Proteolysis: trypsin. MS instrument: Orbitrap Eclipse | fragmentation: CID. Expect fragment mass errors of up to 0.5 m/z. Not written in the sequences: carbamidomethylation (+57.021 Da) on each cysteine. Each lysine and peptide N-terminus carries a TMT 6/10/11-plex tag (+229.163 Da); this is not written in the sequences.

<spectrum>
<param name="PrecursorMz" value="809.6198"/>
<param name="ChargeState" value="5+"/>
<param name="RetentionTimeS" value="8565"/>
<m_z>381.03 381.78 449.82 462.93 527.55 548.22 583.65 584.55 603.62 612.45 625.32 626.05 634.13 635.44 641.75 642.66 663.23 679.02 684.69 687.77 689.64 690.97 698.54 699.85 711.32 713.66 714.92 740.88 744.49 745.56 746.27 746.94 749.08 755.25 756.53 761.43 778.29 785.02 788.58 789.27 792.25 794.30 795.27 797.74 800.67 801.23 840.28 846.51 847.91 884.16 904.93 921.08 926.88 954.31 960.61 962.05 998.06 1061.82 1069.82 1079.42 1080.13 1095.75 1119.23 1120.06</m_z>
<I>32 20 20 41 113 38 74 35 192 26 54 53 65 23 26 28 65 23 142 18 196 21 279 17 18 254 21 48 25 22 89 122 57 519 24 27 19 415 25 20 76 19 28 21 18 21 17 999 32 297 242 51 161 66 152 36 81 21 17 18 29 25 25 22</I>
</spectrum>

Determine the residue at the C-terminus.
K, lysine.

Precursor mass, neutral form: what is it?
M = (m/z − 1.00728) × 5 = 4043.063 Da.

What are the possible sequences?
ITHEVDELTQIIADVSQDPTLPRTEDHPCQK
Confidence: very high
Alternative assignments: none

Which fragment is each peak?
846.51 (y20+++), 755.25 (b11++), 785.02 (y18+++), 884.16 (y21+++), 698.54 (b10++), 713.66 (y16+++), 904.93 (b14++ or y13++), 926.88 (y22+++), 684.69 (y15+++), 527.55 (b7++), 761.43 (y4+)